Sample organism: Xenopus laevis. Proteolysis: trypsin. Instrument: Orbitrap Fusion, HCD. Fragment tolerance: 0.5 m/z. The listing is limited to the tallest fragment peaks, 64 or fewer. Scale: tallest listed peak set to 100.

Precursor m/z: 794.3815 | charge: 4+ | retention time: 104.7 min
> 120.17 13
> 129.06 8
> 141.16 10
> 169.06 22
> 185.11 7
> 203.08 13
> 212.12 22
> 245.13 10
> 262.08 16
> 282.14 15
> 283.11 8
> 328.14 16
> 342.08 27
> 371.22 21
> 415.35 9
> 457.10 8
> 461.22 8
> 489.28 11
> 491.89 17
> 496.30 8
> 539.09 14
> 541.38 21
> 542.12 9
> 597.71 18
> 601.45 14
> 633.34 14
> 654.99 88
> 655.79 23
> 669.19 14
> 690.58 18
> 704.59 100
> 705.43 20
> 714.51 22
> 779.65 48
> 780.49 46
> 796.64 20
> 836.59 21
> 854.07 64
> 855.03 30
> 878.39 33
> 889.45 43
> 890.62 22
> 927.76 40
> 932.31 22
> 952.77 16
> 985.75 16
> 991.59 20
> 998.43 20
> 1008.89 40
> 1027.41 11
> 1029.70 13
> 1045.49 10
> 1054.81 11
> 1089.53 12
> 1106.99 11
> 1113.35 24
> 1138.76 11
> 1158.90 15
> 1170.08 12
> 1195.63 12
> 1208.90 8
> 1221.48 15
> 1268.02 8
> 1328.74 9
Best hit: REEAFPHDVINVLADAPNPDDPEDFPALA (high, 99%)
Chemical formula: C141H208N36O48 | Theoretical neutral mass: 3173.4942 Da | Precursor error: +0.9 ppm | Bond coverage: 13 of 28 | Stretches of unproven order: R1-E3, A4-D8, L13-A14, P17-P19, P22-F25, P26-A27, L28-A29
Explained peaks:
  120.17 imm. F
  129.06 a(1)
  185.11 y(2)-H2O
  203.08 y(2)
  371.22 y(4)
  415.35 b(3)
  491.89 b(8)++
  541.38 b(9)++
  597.71 b(10)++
  633.34 y(6) or b(5)
  654.99 b(11)++
  704.59 b(12)++
  796.64 b(14)++
  854.07 b(15)++
  889.45 b(16)++
  1089.53 y(10)
  1158.90 b(21)++